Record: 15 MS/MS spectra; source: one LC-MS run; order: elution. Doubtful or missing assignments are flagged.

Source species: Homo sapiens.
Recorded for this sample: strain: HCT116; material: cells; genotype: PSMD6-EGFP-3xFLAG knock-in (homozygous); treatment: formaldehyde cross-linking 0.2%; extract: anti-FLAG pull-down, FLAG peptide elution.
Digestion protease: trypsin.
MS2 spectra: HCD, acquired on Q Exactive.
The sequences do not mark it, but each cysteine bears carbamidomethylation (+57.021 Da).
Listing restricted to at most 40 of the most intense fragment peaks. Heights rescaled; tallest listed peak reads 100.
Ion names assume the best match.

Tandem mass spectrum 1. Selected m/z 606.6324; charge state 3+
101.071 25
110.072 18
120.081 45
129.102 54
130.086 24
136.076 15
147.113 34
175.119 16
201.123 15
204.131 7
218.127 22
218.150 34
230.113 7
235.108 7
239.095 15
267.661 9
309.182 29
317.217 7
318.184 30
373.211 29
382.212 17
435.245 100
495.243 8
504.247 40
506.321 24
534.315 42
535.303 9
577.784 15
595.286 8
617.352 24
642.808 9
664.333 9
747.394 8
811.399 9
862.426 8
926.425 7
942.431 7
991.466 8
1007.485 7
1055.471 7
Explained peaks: 147.113 is y1 +K, 218.150 is y2 +A, 317.217 is y3 +V, 664.333 is y6 +EM[+15.9949]A, 811.399 is y7 +F, 926.425 is y8 +D, 1055.471 is y9 +E, 435.245 is b3 +[+42.0106]-RVH, 218.127 is b3²⁺, 534.315 is b4 +V, 267.661 is b4²⁺, 318.184 is b5²⁺ +T, 382.212 is b6²⁺ +Q, 1007.485 is b8 +ED, 504.247 is b8²⁺, 577.784 is b9²⁺ +F, 129.102 is y1-H2O, 130.086 is y1-NH3, 201.123 is y2-NH3, 862.426 is y8-CH4SO, 991.466 is y9-CH4SO, 617.352 is b5-H2O, 309.182 is b5-H2O²⁺, 373.211 is b6-H2O²⁺, 495.243 is b8-H2O²⁺, 506.321 is a4, 230.113 is internal-TQ, 101.071 is imm(Q), 110.072 is imm(H), 120.081 is imm(F)
Match: [+42.0106]-RVHVTQEDFEM[+15.9949]AVAK
Confidence: strong
Other contenders: nothing close
Monoisotopic mass: 1816.8778 Da
Explained intensity: 88%
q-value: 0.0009
Order taken from the database: R1-H3, E10-A12

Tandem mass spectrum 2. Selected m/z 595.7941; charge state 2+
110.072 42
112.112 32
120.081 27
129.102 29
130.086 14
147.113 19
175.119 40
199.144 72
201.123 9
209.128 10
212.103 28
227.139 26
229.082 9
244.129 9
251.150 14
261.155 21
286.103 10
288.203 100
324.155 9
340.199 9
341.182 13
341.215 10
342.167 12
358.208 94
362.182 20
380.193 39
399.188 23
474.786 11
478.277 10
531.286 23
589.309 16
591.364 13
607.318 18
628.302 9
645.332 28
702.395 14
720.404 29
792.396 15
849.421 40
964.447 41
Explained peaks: 175.119 is y1 +R, 288.203 is y2 +L, 531.286 is y5 +GAD, 645.332 is y6 +N, 792.396 is y7 +F, 849.421 is y8 +G, 964.447 is y9 +D, 227.139 is b2 +[+26.0157]-LS, 342.167 is b3 +D, 399.188 is b4 +G, 628.302 is y6-NH3, 209.128 is b2-H2O, 324.155 is b3-H2O, 112.112 is a1, 199.144 is a2, 120.081 is imm(F)
Match: [+26.0157]-LSDGFNGADLR
Confidence: strong
Other contenders: nothing close
Monoisotopic mass: 1189.5728 Da
Explained intensity: 51%
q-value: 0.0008
Order taken from the database: L1-S2, G7-D9

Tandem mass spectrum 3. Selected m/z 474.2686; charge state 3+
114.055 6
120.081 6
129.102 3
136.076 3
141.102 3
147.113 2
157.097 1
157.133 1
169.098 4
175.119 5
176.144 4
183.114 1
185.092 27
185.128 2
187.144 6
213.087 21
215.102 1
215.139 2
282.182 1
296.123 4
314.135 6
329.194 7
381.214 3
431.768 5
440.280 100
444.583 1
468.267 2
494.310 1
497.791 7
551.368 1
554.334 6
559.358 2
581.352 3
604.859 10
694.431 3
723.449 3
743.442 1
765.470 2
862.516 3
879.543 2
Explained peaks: 175.119 is y1 +R, 329.194 is y3 +PG, 879.543 is y8, 440.280 is y8²⁺, 497.791 is y9²⁺ +D, 554.334 is y10²⁺ +L, 604.859 is y11²⁺ +T, 213.087 is b2 +PD, 314.135 is b3 +T, 581.352 is y5-NH3, 694.431 is y6-NH3, 765.470 is y7-NH3, 431.768 is y8-NH3²⁺, 296.123 is b3-H2O, 185.092 is a2, 468.267 is precursor-H2O³⁺, 141.102 is internal-PA-CO, 157.133 is internal-AL-CO, 169.098 is internal-PA, 185.128 is internal-AL, 187.144 is internal-TL-CO, 215.139 is internal-TL, 282.182 is internal-PAL, 551.368 is internal-PALLR
Match: PDTLDPALLRPGR
Confidence: very strong
Other contenders: nothing close
Monoisotopic mass: 1419.7834 Da
Explained intensity: 85%
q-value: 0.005
Order taken from the database: P1-D2, P6-R10, P11-G12

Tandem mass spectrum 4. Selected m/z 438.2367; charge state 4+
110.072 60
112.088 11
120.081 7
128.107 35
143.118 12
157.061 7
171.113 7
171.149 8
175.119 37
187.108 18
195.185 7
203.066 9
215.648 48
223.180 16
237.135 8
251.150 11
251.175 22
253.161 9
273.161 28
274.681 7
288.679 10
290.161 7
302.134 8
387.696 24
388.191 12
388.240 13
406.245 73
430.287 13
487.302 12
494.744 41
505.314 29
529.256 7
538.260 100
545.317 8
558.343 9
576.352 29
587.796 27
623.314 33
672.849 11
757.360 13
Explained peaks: 175.119 is y1 +R, 430.287 is y3 +VR, 215.648 is y3²⁺, 545.317 is y4 +D, 273.161 is y4²⁺, 387.696 is y6²⁺ +ND, 494.744 is y8²⁺ +DV, 538.260 is y9²⁺ +S, 587.796 is y10²⁺ +V, 623.314 is y11²⁺ +A, 672.849 is y12²⁺ +V, 406.245 is b3 +[+42.0106]-LLH, 505.314 is b4 +V, 253.161 is b4²⁺, 576.352 is b5 +A, 288.679 is b5²⁺, 757.360 is y6-NH3, 529.256 is y9-H2O²⁺, 251.175 is b2-H2O, 487.302 is b4-H2O, 558.343 is b5-H2O, 128.107 is a1, 143.118 is internal-VA-CO, 171.113 is internal-VA, 187.108 is internal-VS, 203.066 is internal-SD, 237.135 is internal-HV, 251.150 is internal-LH, 302.134 is internal-VSD, 110.072 is imm(H), 112.088 is imm(R-NH3)
Match: [+42.0106]-LLHVAVSDVNDDVRR
Confidence: strong
Other contenders: nothing close
Monoisotopic mass: 1748.9169 Da
Explained intensity: 90%
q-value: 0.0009
Order taken from the database: L1-H3, D8-V9, N10-D11, V13-R14

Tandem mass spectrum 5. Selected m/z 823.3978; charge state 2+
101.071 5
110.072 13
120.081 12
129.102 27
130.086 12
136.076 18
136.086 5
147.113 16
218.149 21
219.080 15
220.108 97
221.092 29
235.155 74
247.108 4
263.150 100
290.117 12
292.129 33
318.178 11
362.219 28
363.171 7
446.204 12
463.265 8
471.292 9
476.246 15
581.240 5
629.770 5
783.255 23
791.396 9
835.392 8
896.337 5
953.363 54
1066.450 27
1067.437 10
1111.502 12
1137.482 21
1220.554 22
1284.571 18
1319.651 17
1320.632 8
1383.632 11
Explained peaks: 147.113 is y1 +K, 218.149 is y2 +A, 1284.571 is y11, 1383.632 is y12 +V, 263.150 is b2 +[+26.0157]-VH, 362.219 is b3 +V, 463.265 is b4 +T, 835.392 is b7 +QED, 1111.502 is b9 +FE, 629.770 is b10²⁺ +M[+15.9949], 129.102 is y1-H2O, 130.086 is y1-NH3, 471.292 is y5-CH4SO, 1319.651 is y12-CH4SO, 235.155 is a2, 791.396 is precursor-CH4SO²⁺, 219.080 is internal-M[+15.9949]A, 101.071 is imm(Q), 110.072 is imm(H), 120.081 is imm(F)
Match: [+26.0157]-VHVTQEDFEM[+15.9949]AVAK
Confidence: moderate
Other contenders: nothing close

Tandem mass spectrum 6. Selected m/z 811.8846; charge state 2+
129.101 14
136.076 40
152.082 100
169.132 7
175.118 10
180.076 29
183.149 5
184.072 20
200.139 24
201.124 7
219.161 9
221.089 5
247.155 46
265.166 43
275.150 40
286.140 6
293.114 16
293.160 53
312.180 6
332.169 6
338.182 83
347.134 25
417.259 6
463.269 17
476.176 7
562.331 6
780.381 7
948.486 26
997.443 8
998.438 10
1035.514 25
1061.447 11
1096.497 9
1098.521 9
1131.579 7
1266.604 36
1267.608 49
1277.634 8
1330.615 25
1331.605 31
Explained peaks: none
Match: not identified

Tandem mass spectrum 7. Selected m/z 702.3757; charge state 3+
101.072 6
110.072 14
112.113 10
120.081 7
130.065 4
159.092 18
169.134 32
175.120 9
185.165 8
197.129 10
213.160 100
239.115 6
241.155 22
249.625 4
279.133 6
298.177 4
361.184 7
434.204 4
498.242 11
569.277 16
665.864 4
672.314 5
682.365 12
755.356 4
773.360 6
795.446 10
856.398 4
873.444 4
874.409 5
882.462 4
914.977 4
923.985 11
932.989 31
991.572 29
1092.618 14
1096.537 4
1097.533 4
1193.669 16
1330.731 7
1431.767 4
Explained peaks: 175.120 is y1 +R, 361.184 is y3 +GE, 498.242 is y4 +H, 249.625 is y4²⁺, 569.277 is y5 +A, 682.365 is y6 +L, 795.446 is y7 +L, 991.572 is y9 +PV, 1092.618 is y10 +T, 1193.669 is y11 +T, 1330.731 is y12 +H, 665.864 is y12²⁺, 1431.767 is y13 +T, 882.462 is y16²⁺ +GFQ, 932.989 is y17²⁺ +T, 241.155 is b2 +[+26.0157]-TI, 923.985 is y17-H2O²⁺, 1096.537 is b10-H2O, 1097.533 is b10-NH3, 213.160 is a2, 169.134 is internal-PV-CO, 197.129 is internal-PV, 239.115 is internal-TH, 298.177 is internal-TPV, 434.204 is internal-TGFQ, 101.072 is imm(Q), 110.072 is imm(H), 120.081 is imm(F)
Match: [+26.0157]-TITGFQTHTTPVLLAHGER
Confidence: moderate
Other contenders: nothing close

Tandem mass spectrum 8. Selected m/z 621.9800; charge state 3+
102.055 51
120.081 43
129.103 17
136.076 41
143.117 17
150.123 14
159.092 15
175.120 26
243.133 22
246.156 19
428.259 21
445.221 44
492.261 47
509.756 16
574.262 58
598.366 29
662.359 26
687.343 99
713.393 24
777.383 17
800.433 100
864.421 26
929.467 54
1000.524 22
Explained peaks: 175.120 is y1 +R, 246.156 is y2 +A, 492.261 is y4 +M[+15.9949]V, 662.359 is y6 +GI, 777.383 is y7 +D, 864.421 is y8 +S, 445.221 is b3 +[+26.0157]-RFD, 574.262 is b4 +E, 687.343 is b5 +I, 800.433 is b6 +L, 929.467 is b7 +E, 1000.524 is b8 +A, 428.259 is y4-CH4SO, 598.366 is y6-CH4SO, 713.393 is y7-CH4SO, 243.133 is internal-EI, 102.055 is imm(E), 120.081 is imm(F)
Match: [+26.0157]-RFDEILEASDGIM[+15.9949]VAR
Confidence: strong
Other contenders: nothing close
Monoisotopic mass: 1862.9196 Da
Explained intensity: 86%
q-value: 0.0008
Order taken from the database: R1-D3, G11-I12, M13-V14

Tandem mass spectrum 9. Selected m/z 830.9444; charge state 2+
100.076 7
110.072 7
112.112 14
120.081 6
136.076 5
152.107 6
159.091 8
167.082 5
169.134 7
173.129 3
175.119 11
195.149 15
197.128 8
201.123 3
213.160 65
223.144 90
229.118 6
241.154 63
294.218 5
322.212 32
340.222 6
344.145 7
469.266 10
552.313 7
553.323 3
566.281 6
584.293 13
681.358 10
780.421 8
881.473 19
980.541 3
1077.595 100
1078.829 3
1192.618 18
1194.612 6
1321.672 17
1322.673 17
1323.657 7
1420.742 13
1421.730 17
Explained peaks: 175.119 is y1 +R, 552.313 is y4 +YIT, 1077.595 is y9, 1192.618 is y10 +D, 1321.672 is y11 +E, 1420.742 is y12 +V, 241.154 is b2 +[+26.0157]-LT, 340.222 is b3 +V, 469.266 is b4 +E, 584.293 is b5 +D, 681.358 is b6 +P, 780.421 is b7 +V, 881.473 is b8 +T, 980.541 is b9 +V, 223.144 is b2-H2O, 322.212 is b3-H2O, 566.281 is b5-H2O, 112.112 is a1, 213.160 is a2, 169.134 is internal-PV-CO, 173.129 is internal-TV-CO, 197.128 is internal-PV, 201.123 is internal-TV, 229.118 is internal-VE, 344.145 is internal-VED, 136.076 is imm(Y), 1322.673 is y11 M+1
Match: [+26.0157]-LTVEDPVTVEYITR
Confidence: moderate
Other contenders: nothing close

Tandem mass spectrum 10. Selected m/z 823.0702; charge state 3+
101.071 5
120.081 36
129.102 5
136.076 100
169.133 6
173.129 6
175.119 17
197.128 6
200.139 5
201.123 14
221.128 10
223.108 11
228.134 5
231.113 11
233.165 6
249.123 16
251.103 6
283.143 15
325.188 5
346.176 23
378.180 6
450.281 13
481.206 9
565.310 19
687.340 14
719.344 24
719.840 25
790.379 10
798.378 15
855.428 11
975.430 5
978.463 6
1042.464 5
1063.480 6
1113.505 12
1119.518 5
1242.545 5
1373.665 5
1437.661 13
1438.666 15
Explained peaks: 175.119 is y1 +R, 450.281 is y3 +FK, 565.310 is y4 +D, 1042.464 is y8, 1113.505 is y9 +A, 719.344 is y12²⁺ +PVQ, 798.378 is y14²⁺ +GT, 201.123 is b2 +IS, 978.463 is y8-CH4SO, 687.340 is y12-CH4SO²⁺, 346.176 is b3-H2O, 173.129 is a2, 169.133 is internal-PV-CO, 197.128 is internal-PV, 200.139 is internal-VQ-CO, 221.128 is internal-FT-CO, 223.108 is internal-SY-CO, 228.134 is internal-VQ, 231.113 is internal-FT-H2O, 249.123 is internal-FT, 251.103 is internal-SY, 325.188 is internal-PVQ, 101.071 is imm(Q), 120.081 is imm(F), 136.076 is imm(Y), 719.840 is y12²⁺ M+1
Match: ISYFTFIGTPVQATNM[+15.9949]N[+0.9840]DFKR
Confidence: moderate
Other contenders: ISYFTFIGTPVQATN[+0.9840]M[+15.9949]NDFKR - very weak

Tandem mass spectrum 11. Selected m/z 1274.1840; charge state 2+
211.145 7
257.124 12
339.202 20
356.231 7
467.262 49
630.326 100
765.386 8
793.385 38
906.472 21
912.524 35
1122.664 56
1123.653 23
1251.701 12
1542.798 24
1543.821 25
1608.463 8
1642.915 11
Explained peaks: 912.524 is y8, 1122.664 is y10 +PI, 1251.701 is y11 +E, 211.145 is b2 +[+26.0157]-LA, 339.202 is b3 +Q, 467.262 is b4 +Q, 630.326 is b5 +Y, 793.385 is b6 +Y, 906.472 is b7 +L, 257.124 is internal-QQ
Match: [+26.0157]-LAQQYYLVYQEPIPTAQLVQR
Confidence: strong
Other contenders: nothing close
Monoisotopic mass: 2546.3533 Da
Explained intensity: 77%
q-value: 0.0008
Order taken from the database: L1-A2, V8-Q10, P12-I13, P14-R21

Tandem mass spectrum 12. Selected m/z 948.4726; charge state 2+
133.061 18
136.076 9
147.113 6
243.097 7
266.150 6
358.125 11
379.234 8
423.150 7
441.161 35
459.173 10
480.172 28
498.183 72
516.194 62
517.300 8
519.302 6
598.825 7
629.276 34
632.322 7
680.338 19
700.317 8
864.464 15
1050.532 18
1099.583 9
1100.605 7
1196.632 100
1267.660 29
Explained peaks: 147.113 is y1 +K, 517.300 is y5, 632.322 is y6 +D, 1099.583 is y10, 1196.632 is y11 +P, 598.825 is y11²⁺, 1267.660 is y12 +A, 243.097 is b2 +[+26.0157]-ES, 358.125 is b3 +D, 459.173 is b4 +T, 516.194 is b5 +G, 629.276 is b6 +L, 700.317 is b7 +A, 441.161 is b4-H2O, 498.183 is b5-H2O, 266.150 is internal-APP, 379.234 is internal-LAPP, 680.338 is internal-PPALWD
Match: [+26.0157]-ESDTGLAPPALWDLAADK
Confidence: strong
Other contenders: nothing close
Monoisotopic mass: 1894.9313 Da
Explained intensity: 80%
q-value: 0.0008
Order taken from the database: E1-S2, P9-W12, L14-D17

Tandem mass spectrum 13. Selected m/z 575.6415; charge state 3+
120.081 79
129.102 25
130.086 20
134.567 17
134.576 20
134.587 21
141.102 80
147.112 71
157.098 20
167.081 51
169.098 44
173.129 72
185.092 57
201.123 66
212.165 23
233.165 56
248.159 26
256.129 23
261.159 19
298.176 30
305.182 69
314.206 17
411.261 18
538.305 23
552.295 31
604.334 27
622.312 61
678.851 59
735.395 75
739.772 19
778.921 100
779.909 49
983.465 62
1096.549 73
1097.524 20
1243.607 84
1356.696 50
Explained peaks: 147.112 is y1 +K, 248.159 is y2 +T, 305.182 is y3 +G, 604.334 is y6 +DAI, 983.465 is y9 +D[+21.9819]EL, 1096.549 is y10 +I, 1243.607 is y11 +F, 622.312 is y11²⁺, 1356.696 is y12 +I, 678.851 is y12²⁺, 735.395 is y13²⁺ +I, 778.921 is y14²⁺ +S, 169.098 is b2 +AP, 256.129 is b3 +S, 129.102 is y1-H2O, 130.086 is y1-NH3, 201.123 is y4-NH3²⁺, 141.102 is a2, 157.098 is internal-PS-CO, 167.081 is internal-PS-H2O, 185.092 is internal-PS, 233.165 is internal-IF-CO, 261.159 is internal-IF, 298.176 is internal-PSI, 314.206 is internal-SII, 411.261 is internal-PSII, 120.081 is imm(F)
Match: APSIIFIDELDAIGTK, carrying a sodium ion in place of a proton (+21.982 Da) at an undetermined site
Confidence: strong
Other contenders: nothing close

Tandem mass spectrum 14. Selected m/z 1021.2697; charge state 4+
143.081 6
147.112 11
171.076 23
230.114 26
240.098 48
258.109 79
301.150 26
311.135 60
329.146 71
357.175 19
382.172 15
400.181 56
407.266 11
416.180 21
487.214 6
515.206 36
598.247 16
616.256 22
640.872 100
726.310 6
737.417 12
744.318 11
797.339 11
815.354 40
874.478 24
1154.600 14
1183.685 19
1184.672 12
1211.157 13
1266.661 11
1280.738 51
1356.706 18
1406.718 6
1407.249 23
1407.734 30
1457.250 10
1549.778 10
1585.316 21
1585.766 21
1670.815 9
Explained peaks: 147.112 is y1 +K, 407.266 is y3 +LF, 737.417 is y7, 874.478 is y8 +H, 1183.685 is y11 +PLV, 1280.738 is y12 +P, 640.872 is y12²⁺, 171.076 is b2 +[+26.0157]-SG, 258.109 is b3 +S, 329.146 is b4 +A, 400.181 is b5 +A, 515.206 is b6 +D, 616.256 is b7 +T, 744.318 is b8 +Q, 815.354 is b9 +A, 240.098 is b3-H2O, 311.135 is b4-H2O, 382.172 is b5-H2O, 598.247 is b7-H2O, 726.310 is b8-H2O, 797.339 is b9-H2O, 143.081 is a2, 230.114 is a3, 301.150 is a4, 487.214 is a6, 357.175 is internal-ELN, 416.180 is internal-ADTQ
Match: [+26.0157]-SGSAADTQAVADAVTYQLGFHSIELNEPPLVHTAASLFK
Confidence: weak
Other contenders: nothing close

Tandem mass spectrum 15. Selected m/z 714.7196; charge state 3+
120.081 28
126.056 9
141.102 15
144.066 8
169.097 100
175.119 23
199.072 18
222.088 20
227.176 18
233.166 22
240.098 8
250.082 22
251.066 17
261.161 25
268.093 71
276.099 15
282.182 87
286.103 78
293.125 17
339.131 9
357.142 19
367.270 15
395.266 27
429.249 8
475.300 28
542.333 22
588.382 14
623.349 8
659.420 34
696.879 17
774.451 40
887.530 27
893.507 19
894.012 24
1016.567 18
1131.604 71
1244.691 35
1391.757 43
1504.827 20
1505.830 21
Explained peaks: 175.119 is y1 +R, 475.300 is y4 +ATK, 588.382 is y5 +I, 659.420 is y6 +A, 774.451 is y7 +D, 887.530 is y8 +I, 1016.567 is y9 +E, 1131.604 is y10 +D, 1244.691 is y11 +I, 1391.757 is y12 +F, 1504.827 is y13 +I, 893.507 is y16²⁺ +PAI, 286.103 is b2 +[+42.0106]-EN, 357.142 is b3 +A, 268.093 is b2-H2O, 339.131 is b3-H2O, 144.066 is a1, 141.102 is internal-AP-CO, 169.097 is internal-AP, 227.176 is internal-II, 233.166 is internal-IF-CO, 261.161 is internal-IF, 282.182 is internal-PAI, 395.266 is internal-PAII, 542.333 is internal-PAIIF, 120.081 is imm(F), 894.012 is y16²⁺ M+1, 1505.830 is y13 M+1
Match: [+42.0106]-ENAPAIIFIDEIDAIATKR
Confidence: moderate
Other contenders: nothing close